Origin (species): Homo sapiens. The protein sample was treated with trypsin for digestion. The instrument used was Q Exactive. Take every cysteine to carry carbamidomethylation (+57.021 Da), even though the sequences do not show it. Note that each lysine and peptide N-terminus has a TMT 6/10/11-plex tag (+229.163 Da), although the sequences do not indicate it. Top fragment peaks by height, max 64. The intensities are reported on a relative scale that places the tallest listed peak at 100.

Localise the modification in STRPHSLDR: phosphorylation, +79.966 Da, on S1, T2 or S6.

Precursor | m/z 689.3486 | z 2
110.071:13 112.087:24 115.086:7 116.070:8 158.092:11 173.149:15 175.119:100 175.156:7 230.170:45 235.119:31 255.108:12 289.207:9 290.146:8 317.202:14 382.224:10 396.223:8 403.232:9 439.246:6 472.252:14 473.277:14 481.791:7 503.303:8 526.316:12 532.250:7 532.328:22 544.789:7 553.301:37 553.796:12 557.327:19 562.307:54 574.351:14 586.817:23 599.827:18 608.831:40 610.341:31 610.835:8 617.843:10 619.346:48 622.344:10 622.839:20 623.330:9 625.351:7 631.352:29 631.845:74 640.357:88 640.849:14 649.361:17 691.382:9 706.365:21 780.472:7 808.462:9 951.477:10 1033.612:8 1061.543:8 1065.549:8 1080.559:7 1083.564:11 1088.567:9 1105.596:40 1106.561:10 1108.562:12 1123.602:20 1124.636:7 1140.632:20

Answer: S6 (STRPHS[Phospho]LDR). The signal assigned to b3 at 574.351 and b5 at 808.462 is compatible with S6 and not with T2. Take b1 at 317.202, b3 at 574.351 and b5 at 808.462: this evidence fits S6 and not S1.

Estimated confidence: 0.99
Marked peaks: immonium H at 110.07 | immonium R-NH3 at 112.09 | y1-NH3 at 158.09 | y1 at 175.12 | cleaved tag at 230.17 | a1 at 289.21 | y2 at 290.15 | b1 at 317.20 | b5-NH3++ at 396.22 | y3 at 403.23 | b6-H3PO4++ at 439.25 | y4-H3PO4 at 472.25 | b8-H3PO4++ at 553.30 | b3-NH3 at 557.33 | b3 at 574.35 | p-H3PO4++ at 640.36 | y6-H3PO4 at 706.37 | a5 at 780.47 | b5 at 808.46 | b8-H3PO4 at 1105.60